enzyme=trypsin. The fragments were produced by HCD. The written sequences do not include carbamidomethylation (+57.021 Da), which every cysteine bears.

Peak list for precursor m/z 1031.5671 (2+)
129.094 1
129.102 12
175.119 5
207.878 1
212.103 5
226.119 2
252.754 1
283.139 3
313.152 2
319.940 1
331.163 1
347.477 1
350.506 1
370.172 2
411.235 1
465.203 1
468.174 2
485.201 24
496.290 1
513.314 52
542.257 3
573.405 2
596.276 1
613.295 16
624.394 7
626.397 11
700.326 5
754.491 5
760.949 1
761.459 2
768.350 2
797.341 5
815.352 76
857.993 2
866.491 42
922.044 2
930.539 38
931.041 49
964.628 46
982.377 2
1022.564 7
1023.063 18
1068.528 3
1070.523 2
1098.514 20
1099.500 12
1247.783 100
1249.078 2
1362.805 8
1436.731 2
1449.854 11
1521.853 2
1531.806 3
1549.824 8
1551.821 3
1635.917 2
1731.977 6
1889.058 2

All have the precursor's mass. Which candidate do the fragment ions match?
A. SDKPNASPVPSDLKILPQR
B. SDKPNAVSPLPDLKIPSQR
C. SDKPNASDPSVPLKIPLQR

SDKPNASDPSVPLKIPLQR, choice C. Compare the matched b and y ions: 16 for A, 9 for B and 21 for C.

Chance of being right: 99%
What each peak is: 175.119: y(1); 513.314: y(4); 626.397: y(5); 754.491: y(6); 964.628: y(8); 1247.783: y(11); 624.394: y(11)++; 1362.805: y(12); 1449.854: y(13); 760.949: y(14)++; 1731.977: y(16); 866.491: y(16)++; 930.539: y(17)++; 331.163: b(3); 542.257: b(5); 613.295: b(6); 700.326: b(7); 815.352: b(8); 1098.514: b(11); 1436.731: b(14); 1549.824: b(15); 496.290: y(4)-NH3; 313.152: b(3)-H2O; 596.276: b(6)-NH3; 797.341: b(8)-H2O; 1531.806: b(15)-H2O; 1022.564: precursor-H2O++; 1023.063: precursor-NH3++; 212.103: int. PN; 283.139: int. PNA; 370.172: int. PNAS; 411.235: int. KPNA; 485.201: int. PNASD; 931.041: y(17)++ isotope